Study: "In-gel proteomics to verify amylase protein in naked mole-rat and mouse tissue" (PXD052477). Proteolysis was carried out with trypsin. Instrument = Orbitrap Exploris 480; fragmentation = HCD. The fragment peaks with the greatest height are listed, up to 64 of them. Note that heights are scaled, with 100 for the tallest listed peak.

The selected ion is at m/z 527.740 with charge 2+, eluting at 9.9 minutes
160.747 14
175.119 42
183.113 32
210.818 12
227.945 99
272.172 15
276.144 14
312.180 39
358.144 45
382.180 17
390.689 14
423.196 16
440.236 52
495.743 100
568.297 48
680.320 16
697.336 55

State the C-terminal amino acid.
The residue is arginine (R).

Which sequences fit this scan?
[Gln->pyro-Glu]-QVM[Oxidation]EQQHR, 99%

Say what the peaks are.
175.12 y1
312.18 y2
440.24 y3
568.30 y4
697.34 y5
358.14 b3
183.11 a2
495.74 prec-CH4SO++

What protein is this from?
Ena/VASP-like protein (Evl, P70429, Mus musculus), residues 140 to 147.

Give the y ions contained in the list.
y1, y2, y3, y4 and y5.

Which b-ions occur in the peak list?
b3.